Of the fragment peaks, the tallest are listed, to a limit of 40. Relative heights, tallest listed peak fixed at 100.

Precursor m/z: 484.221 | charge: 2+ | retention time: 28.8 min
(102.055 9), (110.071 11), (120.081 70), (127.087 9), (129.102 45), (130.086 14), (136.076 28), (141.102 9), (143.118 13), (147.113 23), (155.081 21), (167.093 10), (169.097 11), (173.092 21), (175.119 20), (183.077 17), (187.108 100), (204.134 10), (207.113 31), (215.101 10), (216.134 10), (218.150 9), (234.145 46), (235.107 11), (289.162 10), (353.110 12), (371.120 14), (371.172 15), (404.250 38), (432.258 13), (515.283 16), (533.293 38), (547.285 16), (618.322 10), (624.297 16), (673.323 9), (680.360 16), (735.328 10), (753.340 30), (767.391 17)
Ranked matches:
1) DVESD[Carbamidomethyl]FAK	favoured
Precursor neutral mass: 966.427 Da
Assignments:
(102.055 9) (imm E), (110.071 11) (n/a), (120.081 70) (imm F), (127.087 9) (n/a), (129.102 45) (y1-H2O), (130.086 14) (y1-NH3), (136.076 28) (n/a), (141.102 9) (n/a), (143.118 13) (n/a), (147.113 23) (y1), (155.081 21) (n/a), (167.093 10) (n/a), (169.097 11) (n/a), (173.092 21) (n/a), (175.119 20) (n/a), (183.077 17) (n/a), (187.108 100) (a2), (204.134 10) (n/a), (207.113 31) (n/a), (215.101 10) (b2), (216.134 10) (n/a), (218.150 9) (y2), (234.145 46) (n/a), (235.107 11) (n/a), (289.162 10) (n/a), (353.110 12) (n/a), (371.120 14) (n/a), (371.172 15) (n/a), (404.250 38) (n/a), (432.258 13) (n/a), (515.283 16) (n/a), (533.293 38) (n/a), (547.285 16) (n/a), (618.322 10) (n/a), (624.297 16) (y5), (673.323 9) (n/a), (680.360 16) (n/a), (735.328 10) (y6-H2O), (753.340 30) (y6), (767.391 17) (n/a)

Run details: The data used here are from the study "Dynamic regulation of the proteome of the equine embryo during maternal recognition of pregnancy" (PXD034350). The origin of the sample is Equus caballus. Conditions of this sample: material: embryo (conceptus). Protein digestion was performed with trypsin. The peptide ions were fragmented by HCD; the mass spectrometer was Q Exactive HF.